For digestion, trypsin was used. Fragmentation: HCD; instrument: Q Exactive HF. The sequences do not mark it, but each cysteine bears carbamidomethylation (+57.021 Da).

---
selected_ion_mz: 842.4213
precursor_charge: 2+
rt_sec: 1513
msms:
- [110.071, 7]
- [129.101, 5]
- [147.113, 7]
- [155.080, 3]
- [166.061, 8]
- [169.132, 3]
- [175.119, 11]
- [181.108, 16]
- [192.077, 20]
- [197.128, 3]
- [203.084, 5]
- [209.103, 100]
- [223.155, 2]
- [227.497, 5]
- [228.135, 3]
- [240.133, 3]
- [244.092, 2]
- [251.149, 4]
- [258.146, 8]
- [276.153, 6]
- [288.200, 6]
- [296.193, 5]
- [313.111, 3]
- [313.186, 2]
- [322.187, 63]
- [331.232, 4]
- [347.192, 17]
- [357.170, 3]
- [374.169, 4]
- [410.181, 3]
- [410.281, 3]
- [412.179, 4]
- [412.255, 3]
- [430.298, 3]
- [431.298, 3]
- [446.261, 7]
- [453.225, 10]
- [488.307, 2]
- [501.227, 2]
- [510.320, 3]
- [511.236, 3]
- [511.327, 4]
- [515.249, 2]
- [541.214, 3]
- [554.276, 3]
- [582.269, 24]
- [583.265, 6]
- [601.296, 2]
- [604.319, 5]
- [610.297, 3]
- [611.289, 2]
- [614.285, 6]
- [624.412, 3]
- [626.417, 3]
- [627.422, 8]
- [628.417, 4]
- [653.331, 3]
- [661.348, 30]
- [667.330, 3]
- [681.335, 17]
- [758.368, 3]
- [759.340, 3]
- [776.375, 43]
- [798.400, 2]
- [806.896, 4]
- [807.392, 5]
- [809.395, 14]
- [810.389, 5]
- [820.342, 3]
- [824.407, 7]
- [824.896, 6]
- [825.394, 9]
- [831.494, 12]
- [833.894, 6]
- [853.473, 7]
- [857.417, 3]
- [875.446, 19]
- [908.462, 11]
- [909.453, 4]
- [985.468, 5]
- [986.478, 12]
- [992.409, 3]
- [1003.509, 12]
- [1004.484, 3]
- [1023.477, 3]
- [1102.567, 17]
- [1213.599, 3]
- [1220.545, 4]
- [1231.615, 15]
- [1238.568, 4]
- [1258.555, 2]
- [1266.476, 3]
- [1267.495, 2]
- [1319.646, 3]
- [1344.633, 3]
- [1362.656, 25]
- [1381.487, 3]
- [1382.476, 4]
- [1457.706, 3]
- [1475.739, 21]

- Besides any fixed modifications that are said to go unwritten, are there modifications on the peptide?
  Reportable modification: yes; deamidation on N9.

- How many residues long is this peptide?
  16 residues in total.

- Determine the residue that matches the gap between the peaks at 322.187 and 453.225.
  The spacing comes out at 131.038. That corresponds to methionine (M), residue mass 131.040.

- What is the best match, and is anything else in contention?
  AHLMEVQVN[+0.9840]GGTVAEK 0.99

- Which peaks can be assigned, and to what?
  147.113 y1+
276.153 y2+
347.192 y3+
446.261 y4+
604.319 y6+
661.348 y7+
776.375 y8+
875.446 y9+
1003.509 y10+
1102.567 y11+
1231.615 y12+
1362.656 y13+
1475.739 y14+
806.896 y15++
209.103 b2+
322.187 b3+
453.225 b4+
582.269 b5+
681.335 b6+
809.395 b7+
908.462 b8+
1023.477 b9+
1238.568 b12+
129.101 y1-H2O+
258.146 y2-H2O+
758.368 y8-H2O+
759.340 y8-NH3+
986.478 y10-NH3+
1213.599 y12-H2O+
1344.633 y13-H2O+
1457.706 y14-H2O+
798.400 y15-NH3++
611.289 b12-NH3++
1319.646 b13-H2O+
181.108 a2+
554.276 a5+
833.894 precursor-NH3++
223.155 int(HL-CO)
228.135 int(VQ)
251.149 int(HL)
110.071 immonium H
807.392 y15++ isotope

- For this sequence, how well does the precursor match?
  That is an error of -1.0 ppm, since the calculated m/z is 842.4222.

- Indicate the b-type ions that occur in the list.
  b2, b3, b4, b5, b6, b7, b8, b9 and b12.